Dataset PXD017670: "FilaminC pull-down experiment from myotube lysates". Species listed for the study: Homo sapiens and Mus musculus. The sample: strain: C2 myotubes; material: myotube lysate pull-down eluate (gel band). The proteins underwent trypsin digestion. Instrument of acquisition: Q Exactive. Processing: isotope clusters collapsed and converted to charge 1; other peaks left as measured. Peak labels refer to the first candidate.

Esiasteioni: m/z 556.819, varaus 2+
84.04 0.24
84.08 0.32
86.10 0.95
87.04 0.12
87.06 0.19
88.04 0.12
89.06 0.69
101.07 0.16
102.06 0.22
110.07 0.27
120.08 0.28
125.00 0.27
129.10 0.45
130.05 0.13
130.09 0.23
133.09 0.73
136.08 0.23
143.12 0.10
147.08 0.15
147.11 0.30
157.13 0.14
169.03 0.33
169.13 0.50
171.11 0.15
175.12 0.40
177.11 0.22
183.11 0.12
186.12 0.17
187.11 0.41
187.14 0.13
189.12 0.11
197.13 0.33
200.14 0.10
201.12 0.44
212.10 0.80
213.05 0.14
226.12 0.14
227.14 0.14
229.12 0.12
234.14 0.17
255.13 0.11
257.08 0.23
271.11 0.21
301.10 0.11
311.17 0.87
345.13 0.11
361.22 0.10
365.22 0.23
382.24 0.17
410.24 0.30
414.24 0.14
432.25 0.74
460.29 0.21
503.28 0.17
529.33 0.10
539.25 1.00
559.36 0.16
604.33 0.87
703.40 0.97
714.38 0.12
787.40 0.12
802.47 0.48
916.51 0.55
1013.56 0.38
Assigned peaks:
84.08 imm(K-NH3)
87.06 imm(N)
129.10 y(1)-H2O
130.09 y(1)-NH3
147.11 y(1)
169.13 a(2)
197.13 b(2)
234.14 y(2)
311.17 b(3)
382.24 a(4)
410.24 b(4)
414.24 y(4)-H2O
432.25 y(4)
503.28 y(5)
604.33 y(6)
703.40 y(7)
802.47 y(8)
916.51 y(9)
1013.56 y(10)
Suggested sequence: VPNVVTAPTSK, high, 99%
PTMs: none; Formula: C49H85N13O16; Cleavages seen: 9 of 10; Protein match: MICAL-like protein 2 (Micall2, Q3TN34); Neutral mass: 1111.623 Da; Residues the ladder does not order: P8-T9